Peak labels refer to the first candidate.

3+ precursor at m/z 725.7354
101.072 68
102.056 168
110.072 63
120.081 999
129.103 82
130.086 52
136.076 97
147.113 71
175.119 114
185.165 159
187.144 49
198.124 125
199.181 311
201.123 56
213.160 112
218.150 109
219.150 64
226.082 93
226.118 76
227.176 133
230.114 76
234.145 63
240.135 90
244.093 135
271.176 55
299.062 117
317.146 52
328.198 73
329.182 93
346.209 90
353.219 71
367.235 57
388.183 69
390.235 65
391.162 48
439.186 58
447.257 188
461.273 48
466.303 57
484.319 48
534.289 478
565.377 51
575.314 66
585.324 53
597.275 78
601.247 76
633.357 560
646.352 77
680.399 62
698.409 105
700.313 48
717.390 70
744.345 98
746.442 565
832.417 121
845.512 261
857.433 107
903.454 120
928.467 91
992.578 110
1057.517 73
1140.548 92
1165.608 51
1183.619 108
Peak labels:
101.072  Imm-Q
102.056  Imm-E
120.081  Imm-F
129.103  y1-H2O+
130.086  y1-NH3+
147.113  y1+
185.165  int(VI-CO)
199.181  a2+
201.123  y2-NH3+
213.160  int(VI)
218.150  y2+
226.082  int(EN-H2O)
227.176  b2+
230.114  int(TQ)
244.093  int(EN)
317.146  int(STQ)
328.198  y3-H2O+
329.182  y3-NH3+
346.209  y3+
367.235  b4-H2O+
388.183  int(STQA)
391.162  int(NEF)
447.257  y4+
466.303  b5-H2O+
534.289  y5+
565.377  b6-H2O+
633.357  y6+
680.399  b7-H2O+
698.409  b7+
746.442  y7+
845.512  y8+
992.578  y9+
1165.608  b11-H2O+
1183.619  b11+
ID: LIGTVVDIENEFVIVSTQAK [secure, 99%]
Calculated monoisotopic mass: 2174.1835 Da; Precursor mass error: +0.4 ppm; Matched intensity: 71%; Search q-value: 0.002; Precursor neutral mass: 2174.184 Da

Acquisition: The sample is from Methylomonas sp. Recorded for this sample: strain: DH-1; material: cells; medium: nitrate mineral salts medium with 20% methane. Protease: trypsin. MS instrument: Q Exactive Plus | fragmentation: HCD.